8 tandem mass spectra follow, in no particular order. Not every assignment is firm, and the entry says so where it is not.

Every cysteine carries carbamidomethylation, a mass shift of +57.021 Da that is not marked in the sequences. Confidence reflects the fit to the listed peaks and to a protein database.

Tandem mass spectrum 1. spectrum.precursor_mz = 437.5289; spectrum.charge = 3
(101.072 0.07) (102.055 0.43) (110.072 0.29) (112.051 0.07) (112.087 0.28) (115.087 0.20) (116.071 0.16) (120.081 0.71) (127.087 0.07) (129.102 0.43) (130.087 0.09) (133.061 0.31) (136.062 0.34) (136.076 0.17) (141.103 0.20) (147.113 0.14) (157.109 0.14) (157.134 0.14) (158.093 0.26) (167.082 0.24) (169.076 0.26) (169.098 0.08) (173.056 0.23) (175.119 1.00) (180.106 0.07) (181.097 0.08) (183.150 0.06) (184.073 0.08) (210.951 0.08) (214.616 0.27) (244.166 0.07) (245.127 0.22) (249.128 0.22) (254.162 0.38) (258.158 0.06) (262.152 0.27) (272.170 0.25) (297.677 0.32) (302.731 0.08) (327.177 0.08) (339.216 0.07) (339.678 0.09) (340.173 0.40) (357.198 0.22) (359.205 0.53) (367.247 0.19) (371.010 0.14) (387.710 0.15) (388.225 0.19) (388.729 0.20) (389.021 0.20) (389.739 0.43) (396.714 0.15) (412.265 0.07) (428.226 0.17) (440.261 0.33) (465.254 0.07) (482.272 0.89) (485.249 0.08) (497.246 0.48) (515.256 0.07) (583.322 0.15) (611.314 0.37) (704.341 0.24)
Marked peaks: 175.119 is y1, 482.272 is b4, 359.205 is y3, 102.055 is immonium E, 254.162 is b2, 611.314 is b5, 112.087 is immonium R-NH3, 262.152 is y2, 214.616 is y4-H3PO4²⁺, 158.093 is y1-NH3, 245.127 is y2-NH3, 367.247 is b3, 428.226 is y4-H3PO4, 583.322 is a5, 157.109 is y1-H2O, 180.106 is y3²⁺, 515.256 is y5-H3PO4
Interpretation: RPLDESSS(ph)PSR
Match probability: 95%
Molecular formula: C49H84N17O23P
Monoisotopic mass: 1309.5664 Da
Precursor mass error: -1.1 ppm

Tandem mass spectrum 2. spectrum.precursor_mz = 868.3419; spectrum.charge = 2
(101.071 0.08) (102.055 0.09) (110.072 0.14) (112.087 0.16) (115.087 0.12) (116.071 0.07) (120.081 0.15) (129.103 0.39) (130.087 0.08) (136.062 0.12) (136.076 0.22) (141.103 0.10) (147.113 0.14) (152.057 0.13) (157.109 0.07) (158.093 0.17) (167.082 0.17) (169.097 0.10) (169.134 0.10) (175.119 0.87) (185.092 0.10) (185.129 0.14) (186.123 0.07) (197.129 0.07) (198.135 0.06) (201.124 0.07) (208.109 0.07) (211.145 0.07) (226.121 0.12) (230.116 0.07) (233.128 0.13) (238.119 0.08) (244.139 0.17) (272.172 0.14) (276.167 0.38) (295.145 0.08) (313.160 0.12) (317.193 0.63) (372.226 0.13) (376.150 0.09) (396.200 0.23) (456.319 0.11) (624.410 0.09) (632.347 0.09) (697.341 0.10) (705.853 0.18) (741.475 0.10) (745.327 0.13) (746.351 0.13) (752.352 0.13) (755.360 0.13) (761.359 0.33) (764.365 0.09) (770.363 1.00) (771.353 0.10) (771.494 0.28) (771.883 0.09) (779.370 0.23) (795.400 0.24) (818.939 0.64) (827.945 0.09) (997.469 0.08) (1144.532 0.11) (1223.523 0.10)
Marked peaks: 175.119 is y1, 317.193 is y3, 795.400 is y7, 136.076 is immonium Y, 158.093 is y1-NH3, 244.139 is b2, 112.087 is immonium R-NH3, 120.081 is immonium F, 313.160 is b3-H3PO4, 1144.532 is y10, 632.347 is y6, 997.469 is y9, 157.109 is y1-H2O
Interpretation: RSS(ph)T(ph)FSDYSLDAAR
Match probability: 65%
Runners-up: RS(ph)ST(ph)FSDYSLDAAR [15%]; RSS(ph)TFS(ph)DYSLDAAR [10%]; RS(ph)S(ph)TFSDYSLDAAR [5%]

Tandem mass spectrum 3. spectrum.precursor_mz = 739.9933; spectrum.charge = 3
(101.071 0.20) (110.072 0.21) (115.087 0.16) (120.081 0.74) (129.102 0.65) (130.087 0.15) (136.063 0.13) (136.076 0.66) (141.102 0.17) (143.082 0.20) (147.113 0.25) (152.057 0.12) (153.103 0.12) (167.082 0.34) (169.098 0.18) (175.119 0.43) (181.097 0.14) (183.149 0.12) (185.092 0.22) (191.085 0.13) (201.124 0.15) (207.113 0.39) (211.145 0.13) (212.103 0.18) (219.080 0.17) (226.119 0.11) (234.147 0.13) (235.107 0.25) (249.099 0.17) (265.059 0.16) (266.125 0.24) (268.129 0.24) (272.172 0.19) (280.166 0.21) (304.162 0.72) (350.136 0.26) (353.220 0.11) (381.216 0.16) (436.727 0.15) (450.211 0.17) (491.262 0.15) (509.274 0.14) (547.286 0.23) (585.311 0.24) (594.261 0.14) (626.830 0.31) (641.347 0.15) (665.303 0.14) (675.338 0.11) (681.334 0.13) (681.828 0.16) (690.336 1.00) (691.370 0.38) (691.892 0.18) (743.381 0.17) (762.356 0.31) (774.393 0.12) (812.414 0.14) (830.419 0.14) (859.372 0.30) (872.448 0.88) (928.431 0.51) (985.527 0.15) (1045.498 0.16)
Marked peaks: 120.081 is immonium F, 928.431 is y10-H3PO4, 175.119 is y1, 762.356 is y8, 266.125 is b2, 110.072 is immonium H, 101.071 is immonium Q, 249.099 is b2-NH3, 450.211 is b4, 743.381 is b7, 381.216 is SPPV internal, 665.303 is y7, 594.261 is y6, 830.419 is b8, 812.414 is b8-H2O, 226.119 is PAG internal
Interpretation: HQPSPPVSFSQPS(ph)PAGSMGSR
Match probability: 85%
Runners-up: HQPSPPVSFS(ph)QPSPAGSMGSR [5%]
Molecular formula: C91H141N28O33PS
Monoisotopic mass: 2216.9674 Da
Precursor mass error: -4.2 ppm

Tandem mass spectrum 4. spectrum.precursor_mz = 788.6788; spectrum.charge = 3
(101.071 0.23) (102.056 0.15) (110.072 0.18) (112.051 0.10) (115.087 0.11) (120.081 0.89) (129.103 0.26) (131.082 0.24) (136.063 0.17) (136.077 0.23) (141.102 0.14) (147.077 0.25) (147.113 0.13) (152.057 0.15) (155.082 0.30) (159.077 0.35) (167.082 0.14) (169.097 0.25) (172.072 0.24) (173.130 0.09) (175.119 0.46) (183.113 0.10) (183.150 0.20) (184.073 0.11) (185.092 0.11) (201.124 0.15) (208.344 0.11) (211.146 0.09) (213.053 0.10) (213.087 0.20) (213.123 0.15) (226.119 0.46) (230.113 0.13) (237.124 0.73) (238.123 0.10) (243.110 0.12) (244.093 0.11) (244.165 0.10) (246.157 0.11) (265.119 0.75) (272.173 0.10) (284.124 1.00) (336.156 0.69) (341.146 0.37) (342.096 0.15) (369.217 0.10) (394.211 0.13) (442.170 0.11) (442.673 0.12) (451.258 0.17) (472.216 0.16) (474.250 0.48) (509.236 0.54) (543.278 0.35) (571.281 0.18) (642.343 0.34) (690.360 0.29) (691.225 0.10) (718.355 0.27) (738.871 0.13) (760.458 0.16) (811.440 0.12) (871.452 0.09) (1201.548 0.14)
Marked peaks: 120.081 is immonium F, 265.119 is b2, 237.124 is a2, 336.156 is b3, 474.250 is y4, 175.119 is y1, 341.146 is PDQ internal, 642.343 is y6-H3PO4, 136.077 is immonium Y, 101.071 is immonium Q, 102.056 is immonium E, 246.157 is y2, 871.452 is y8-H3PO4
Interpretation: TYALPDQFEADSGTQVS(ph)PMAR
Match probability: 90%
Molecular formula: C98H151N26O38PS
Monoisotopic mass: 2363.0141 Da
Precursor mass error: +0.2 ppm

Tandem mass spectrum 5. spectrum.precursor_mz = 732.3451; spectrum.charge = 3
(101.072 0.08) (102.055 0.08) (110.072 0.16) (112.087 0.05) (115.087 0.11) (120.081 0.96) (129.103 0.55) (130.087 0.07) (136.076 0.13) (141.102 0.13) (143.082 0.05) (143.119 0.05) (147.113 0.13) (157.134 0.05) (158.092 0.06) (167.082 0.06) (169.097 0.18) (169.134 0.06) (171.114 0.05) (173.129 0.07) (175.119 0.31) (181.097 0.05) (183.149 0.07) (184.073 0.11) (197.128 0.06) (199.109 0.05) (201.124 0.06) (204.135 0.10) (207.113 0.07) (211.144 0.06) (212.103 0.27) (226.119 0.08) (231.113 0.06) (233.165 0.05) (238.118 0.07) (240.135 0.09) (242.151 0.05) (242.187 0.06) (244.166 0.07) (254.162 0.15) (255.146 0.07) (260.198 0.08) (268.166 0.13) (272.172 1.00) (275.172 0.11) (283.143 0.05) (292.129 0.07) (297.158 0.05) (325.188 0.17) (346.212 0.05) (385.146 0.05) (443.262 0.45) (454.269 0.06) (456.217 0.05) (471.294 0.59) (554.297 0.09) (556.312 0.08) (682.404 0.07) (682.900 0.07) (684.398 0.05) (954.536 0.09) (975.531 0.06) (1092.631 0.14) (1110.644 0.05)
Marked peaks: 120.081 is immonium F, 129.103 is y1-H2O, 443.262 is y5, 147.113 is y1, 275.172 is y3, 204.135 is y2, 240.135 is PAA internal, 554.297 is y6-NH3, 101.072 is a1, 130.087 is y1-NH3, 292.129 is FSG internal, 975.531 is y10, 346.212 is y4, 297.158 is QPA internal
Interpretation: QFGS(ph)VSSVNSFSGFLQPAAGK
Match probability: 40%
Runners-up: QFGSVS(ph)SVNSFSGFLQPAAGK [20%]; QFGSVSS(ph)VNSFSGFLQPAAGK [20%]; QFGSVSSVNS(ph)FSGFLQPAAGK [10%]

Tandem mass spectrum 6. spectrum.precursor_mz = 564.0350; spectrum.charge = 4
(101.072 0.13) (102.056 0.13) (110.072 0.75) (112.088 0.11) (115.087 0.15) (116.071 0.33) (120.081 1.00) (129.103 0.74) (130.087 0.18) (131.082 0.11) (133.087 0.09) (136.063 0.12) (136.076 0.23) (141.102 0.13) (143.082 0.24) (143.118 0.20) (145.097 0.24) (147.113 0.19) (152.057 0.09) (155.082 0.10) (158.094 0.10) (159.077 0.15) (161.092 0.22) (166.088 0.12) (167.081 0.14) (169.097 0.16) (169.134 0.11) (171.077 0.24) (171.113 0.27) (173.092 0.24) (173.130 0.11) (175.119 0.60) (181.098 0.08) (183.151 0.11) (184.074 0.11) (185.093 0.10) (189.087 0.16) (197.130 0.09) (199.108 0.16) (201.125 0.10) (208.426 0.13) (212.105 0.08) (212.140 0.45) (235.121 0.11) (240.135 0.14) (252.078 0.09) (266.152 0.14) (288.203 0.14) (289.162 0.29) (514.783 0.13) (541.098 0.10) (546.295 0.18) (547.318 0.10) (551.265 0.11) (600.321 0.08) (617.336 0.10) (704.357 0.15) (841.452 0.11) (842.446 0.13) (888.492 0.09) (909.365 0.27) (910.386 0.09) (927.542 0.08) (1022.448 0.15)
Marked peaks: 175.119 is y1, 143.082 is b2, 546.295 is y4, 704.357 is y6, 115.087 is a2, 288.203 is y2, 102.056 is immonium E, 112.088 is immonium R-NH3, 617.336 is y5, 158.094 is y1-NH3, 888.492 is y8, 212.105 is b3-H3PO4
Interpretation: AAS(ph)PEPSPAPPAIVALSAEEIR
Match probability: 60%
Runners-up: AASPEPS(ph)PAPPAIVALSAEEIR [30%]

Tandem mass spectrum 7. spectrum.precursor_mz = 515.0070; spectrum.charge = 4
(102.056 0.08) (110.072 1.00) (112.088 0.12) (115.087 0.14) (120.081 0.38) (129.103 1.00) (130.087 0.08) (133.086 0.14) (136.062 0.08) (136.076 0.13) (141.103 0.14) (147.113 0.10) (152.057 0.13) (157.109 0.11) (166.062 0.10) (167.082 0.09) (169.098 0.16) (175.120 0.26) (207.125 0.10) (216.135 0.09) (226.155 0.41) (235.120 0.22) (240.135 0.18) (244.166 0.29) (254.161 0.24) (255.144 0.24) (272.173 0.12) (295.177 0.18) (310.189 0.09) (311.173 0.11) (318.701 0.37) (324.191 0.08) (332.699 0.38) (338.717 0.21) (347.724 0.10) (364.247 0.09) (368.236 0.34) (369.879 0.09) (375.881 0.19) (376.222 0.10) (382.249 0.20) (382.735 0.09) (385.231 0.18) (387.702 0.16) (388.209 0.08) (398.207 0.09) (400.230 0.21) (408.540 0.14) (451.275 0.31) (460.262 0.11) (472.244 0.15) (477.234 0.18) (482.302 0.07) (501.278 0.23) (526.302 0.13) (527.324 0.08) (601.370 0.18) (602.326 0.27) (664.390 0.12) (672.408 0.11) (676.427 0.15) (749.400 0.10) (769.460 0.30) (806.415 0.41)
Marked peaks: 110.072 is immonium H, 806.415 is y8, 120.081 is immonium F, 332.699 is b5²⁺, 602.326 is y6, 175.120 is y1, 255.144 is y2-NH3, 254.161 is y2-H2O, 501.278 is y5, 400.230 is y4, 472.244 is y9²⁺, 112.088 is immonium R-NH3, 272.173 is y2, 664.390 is b5, 460.262 is b8-H3PO4²⁺, 157.109 is y1-H2O, 749.400 is y7, 102.056 is immonium E, 324.191 is b5-NH3²⁺, 527.324 is b4
Interpretation: RKLEHVSS(ph)PHGFTTGAPR
Match probability: 75%
Runners-up: RKLEHVS(ph)SPHGFTTGAPR [25%]

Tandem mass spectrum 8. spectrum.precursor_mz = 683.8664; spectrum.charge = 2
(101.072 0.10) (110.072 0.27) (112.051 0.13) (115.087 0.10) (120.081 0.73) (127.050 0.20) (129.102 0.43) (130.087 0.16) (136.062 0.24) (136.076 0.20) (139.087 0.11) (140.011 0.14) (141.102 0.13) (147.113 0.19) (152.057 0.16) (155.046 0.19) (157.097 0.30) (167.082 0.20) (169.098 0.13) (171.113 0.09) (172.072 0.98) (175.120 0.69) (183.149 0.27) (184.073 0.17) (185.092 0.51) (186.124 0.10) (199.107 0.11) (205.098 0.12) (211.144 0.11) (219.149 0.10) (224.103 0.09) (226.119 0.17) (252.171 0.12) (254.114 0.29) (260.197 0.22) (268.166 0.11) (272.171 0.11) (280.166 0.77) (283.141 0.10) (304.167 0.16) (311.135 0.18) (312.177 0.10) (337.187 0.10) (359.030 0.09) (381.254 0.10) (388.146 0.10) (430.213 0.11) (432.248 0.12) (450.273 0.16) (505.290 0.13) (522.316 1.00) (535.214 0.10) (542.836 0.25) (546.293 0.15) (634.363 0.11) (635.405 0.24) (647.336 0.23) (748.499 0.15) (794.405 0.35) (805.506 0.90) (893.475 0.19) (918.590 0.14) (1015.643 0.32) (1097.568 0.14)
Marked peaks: 522.316 is y4, 805.506 is y7, 175.120 is y1, 185.092 is b2, 1015.643 is y9, 157.097 is a2, 254.114 is b3-H3PO4, 110.072 is immonium H, 542.836 is y10-H3PO4²⁺, 635.405 is y5, 167.082 is b2-H2O, 918.590 is y8, 505.290 is y4-NH3, 634.363 is b7-H3PO4, 268.166 is PLG internal, 312.177 is y2
Interpretation: SPS(ph)PLGLIPIHR
Match probability: 95%
Molecular formula: C59H100N17O18P
Monoisotopic mass: 1365.7170 Da
Precursor mass error: +0.9 ppm

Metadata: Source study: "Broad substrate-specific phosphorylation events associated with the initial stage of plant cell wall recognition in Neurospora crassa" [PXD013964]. Species: Neurospora crassa. The protease here was trypsin. Spectra were acquired on Q Exactive.